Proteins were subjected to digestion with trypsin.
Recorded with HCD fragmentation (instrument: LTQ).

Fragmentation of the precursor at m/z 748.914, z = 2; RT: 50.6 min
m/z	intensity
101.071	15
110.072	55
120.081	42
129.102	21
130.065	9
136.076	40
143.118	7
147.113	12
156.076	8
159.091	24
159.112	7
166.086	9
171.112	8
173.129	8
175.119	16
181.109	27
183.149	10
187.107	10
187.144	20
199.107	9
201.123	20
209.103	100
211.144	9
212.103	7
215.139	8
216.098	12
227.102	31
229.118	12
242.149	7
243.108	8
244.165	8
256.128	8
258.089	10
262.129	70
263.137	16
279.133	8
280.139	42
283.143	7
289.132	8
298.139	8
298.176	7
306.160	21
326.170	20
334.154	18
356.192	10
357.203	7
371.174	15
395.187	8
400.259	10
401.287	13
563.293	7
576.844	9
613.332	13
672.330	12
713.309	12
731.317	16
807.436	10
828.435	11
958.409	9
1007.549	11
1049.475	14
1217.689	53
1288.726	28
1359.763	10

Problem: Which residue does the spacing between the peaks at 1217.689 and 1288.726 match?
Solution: Spacing 71.037 -> alanine (A), residue mass 71.037.

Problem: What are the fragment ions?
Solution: 175.119 is y1, 401.287 is y3, 807.436 is y7, 1007.549 is y9, 1217.689 is y11, 1288.726 is y12, 1359.763 is y13, 209.103 is b2, 280.139 is b3, 262.129 is b3-H2O, 181.109 is a2, 143.118 is int(LG-CO), 171.112 is int(LG), 173.129 is int(IS-CO), 183.149 is int(PI-CO), 201.123 is int(IS), 211.144 is int(PI), 229.118 is int(DL), 298.176 is int(PIS), 110.072 is immonium H, 120.081 is immonium F

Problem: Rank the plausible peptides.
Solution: HAAPISLGSFDLLR, probability 0.99

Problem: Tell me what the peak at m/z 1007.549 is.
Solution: Identity of m/z 1007.549: y9 - the last 9 residues (SLGSFDLLR), charge 1+.

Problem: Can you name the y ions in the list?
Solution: y1, y3, y7, y9, y11, y12 and y13.

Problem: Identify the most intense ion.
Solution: Assignment for m/z 209.103: b2, i.e. the first 2 residues (HA), charge 1+.

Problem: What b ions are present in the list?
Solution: b2 and b3.